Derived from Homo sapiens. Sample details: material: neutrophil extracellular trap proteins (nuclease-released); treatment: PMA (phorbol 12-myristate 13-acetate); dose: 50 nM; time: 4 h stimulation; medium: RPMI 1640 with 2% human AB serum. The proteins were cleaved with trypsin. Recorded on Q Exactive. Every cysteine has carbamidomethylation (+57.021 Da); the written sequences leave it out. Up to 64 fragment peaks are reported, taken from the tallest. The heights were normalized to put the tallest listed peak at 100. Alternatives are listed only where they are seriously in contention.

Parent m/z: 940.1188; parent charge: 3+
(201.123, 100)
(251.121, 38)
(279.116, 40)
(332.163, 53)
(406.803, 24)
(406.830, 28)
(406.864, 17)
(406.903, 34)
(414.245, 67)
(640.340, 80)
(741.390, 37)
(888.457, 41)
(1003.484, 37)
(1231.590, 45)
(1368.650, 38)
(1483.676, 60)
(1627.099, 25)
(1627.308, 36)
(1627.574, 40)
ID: SLMFMQWGQLLDHDLDFTPEPAAR, 0.90
PTMs: none
Monoisotopic mass: 2817.3255 Da
Share of listed intensity explained: 76%
Bond coverage: 10 of 23
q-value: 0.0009
Protein: Myeloperoxidase (MPO, P05164)
Protein positions: 249-272
Organism: Homo sapiens
Residues whose order the peaks leave open: S1-L2, F4-L11, D14-L15, P19-E20, P21-R24
Assignments: 201.12 is b2 | 251.12 is internal-MF-28 | 279.12 is internal-MF | 332.16 is b3 | 414.25 is y4 | 640.34 is y6 | 741.39 is y7 | 888.46 is y8 | 1003.48 is y9 | 1231.59 is y11 | 1368.65 is y12 | 1483.68 is y13